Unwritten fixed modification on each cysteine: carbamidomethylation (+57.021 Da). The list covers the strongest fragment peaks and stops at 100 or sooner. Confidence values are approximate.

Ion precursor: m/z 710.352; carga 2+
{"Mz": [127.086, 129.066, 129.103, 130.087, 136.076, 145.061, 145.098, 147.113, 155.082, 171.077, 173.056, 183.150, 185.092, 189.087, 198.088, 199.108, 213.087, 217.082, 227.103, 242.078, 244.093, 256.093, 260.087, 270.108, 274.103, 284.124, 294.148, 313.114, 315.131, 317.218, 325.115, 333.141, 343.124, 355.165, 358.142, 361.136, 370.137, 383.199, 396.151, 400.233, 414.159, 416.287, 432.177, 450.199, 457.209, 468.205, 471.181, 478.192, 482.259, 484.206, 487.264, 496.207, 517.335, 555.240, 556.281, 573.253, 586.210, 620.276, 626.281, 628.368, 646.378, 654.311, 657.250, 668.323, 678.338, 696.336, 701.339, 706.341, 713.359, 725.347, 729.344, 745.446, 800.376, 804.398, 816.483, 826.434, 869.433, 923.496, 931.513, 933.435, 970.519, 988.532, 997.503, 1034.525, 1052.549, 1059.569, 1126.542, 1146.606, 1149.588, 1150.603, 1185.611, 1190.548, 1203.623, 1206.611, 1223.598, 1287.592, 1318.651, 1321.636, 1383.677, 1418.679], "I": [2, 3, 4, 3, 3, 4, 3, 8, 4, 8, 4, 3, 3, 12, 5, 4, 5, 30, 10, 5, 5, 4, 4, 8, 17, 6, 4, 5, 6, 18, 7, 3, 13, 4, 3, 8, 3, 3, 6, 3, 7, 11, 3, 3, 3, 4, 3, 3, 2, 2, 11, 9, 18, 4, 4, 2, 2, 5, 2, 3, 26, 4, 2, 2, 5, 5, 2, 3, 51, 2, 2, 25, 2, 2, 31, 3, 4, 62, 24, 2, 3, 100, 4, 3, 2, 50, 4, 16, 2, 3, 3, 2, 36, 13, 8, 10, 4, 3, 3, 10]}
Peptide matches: {"TDGSAGDAVETVGIK": "very high"}
Chemical formula: C58H98N16O25 | Monoisotopic mass: 1418.6889 Da | Backbone bonds with an ion: 13 of 14 | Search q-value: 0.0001
Assigned peaks:
ion	m/z
y10	988.532
y11	1059.569
y13	1203.623
y8	816.483
b2	217.082
y6	646.378
y7	745.446
y9	931.513
y3	317.218
y5	517.335
b3	274.103
y12	1146.606
b4-18	343.124
a2	189.087
y4	416.287
y1	147.113
b4	361.136
b5-18	414.159
internal AGDA	315.131
internal DGS-18	242.078
internal AGD	244.093
b3-18	256.093
y14	1318.651
internal DGS	260.087
y1-18	129.103
internal GS	145.061
internal DG	173.056
y13-18	1185.611
a4	333.141
b6-18	471.181
b5	432.177
internal AG	129.066
y10-18	970.519
y8-17^2	400.233
y1-17	130.087
y6-18	628.368
b7-18	586.210
b8-18	657.250

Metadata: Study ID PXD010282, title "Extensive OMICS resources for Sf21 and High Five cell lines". The study's record names Spodoptera frugiperda and Trichoplusia ni. Protease used: trypsin. Multiply charged fragments may be listed at their singly charged m/z, since the data were charge-deconvoluted.